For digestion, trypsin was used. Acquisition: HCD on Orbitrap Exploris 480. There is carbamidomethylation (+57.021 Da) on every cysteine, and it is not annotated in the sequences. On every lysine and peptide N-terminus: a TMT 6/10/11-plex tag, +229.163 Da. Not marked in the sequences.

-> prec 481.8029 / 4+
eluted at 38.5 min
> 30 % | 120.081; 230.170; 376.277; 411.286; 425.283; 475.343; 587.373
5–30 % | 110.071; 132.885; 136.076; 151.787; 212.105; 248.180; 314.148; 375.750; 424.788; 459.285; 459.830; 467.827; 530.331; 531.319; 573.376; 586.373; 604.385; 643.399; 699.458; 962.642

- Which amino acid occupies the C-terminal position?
  Lysine (K).

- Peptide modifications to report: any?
  No modifications to list.

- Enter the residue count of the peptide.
  Number of residues: 10.

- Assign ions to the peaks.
  376.28 y1; 475.34 y2; 604.39 y3; 375.75 b2²⁺; 425.28 b3²⁺; 962.64 b4; 587.37 b6²⁺; 586.37 y3-H2O; 120.08 imm. F; 136.08 imm. Y; 230.17 intact tag

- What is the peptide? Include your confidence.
  KYVLPNFEVK
Match probability: 99%

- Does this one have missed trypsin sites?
  Uncut after K1; total 1.

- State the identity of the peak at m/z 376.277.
  m/z 376.277 is labelled y1, which refers to the last residue (K), charge 1+.